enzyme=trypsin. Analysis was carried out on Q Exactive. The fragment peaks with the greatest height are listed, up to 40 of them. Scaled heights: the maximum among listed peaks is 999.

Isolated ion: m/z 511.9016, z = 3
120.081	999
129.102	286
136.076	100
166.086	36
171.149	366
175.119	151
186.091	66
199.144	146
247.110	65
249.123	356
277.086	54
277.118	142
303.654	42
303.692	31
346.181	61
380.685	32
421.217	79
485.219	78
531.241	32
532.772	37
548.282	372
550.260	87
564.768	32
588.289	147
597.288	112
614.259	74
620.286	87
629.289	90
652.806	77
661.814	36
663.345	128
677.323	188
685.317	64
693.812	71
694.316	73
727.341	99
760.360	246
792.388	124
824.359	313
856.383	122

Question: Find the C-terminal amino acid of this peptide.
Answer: Arginine, symbol R.

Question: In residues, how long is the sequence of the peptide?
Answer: 12 residues in total.

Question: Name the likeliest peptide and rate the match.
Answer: FEEGSKELEYM[Oxidation]R
Conf.: very high

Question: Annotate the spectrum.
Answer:
120.081 → F immonium
136.076 → Y immonium
175.119 → y1+
249.123 → a2+
277.118 → b2+
421.217 → y3-CH4SO+
485.219 → y3+
532.772 → y9-CH4SO++
550.260 → y4-CH4SO+
564.768 → y9++
597.288 → y10-CH4SO++
614.259 → y4+
620.286 → y10-H2O++
629.289 → y10++
661.814 → y11-CH4SO++
663.345 → y5-CH4SO+
693.812 → y11++
694.316 → y11++ isotope
727.341 → y5+
792.388 → y6-CH4SO+
856.383 → y6+
Probable second peptide in the scan: VVM[Oxidation]EPFER/2 at m/z 511.75, with b2+ 199.144, b3+ 346.181, y4+ 548.282, y5+ 677.323, y6+ 824.359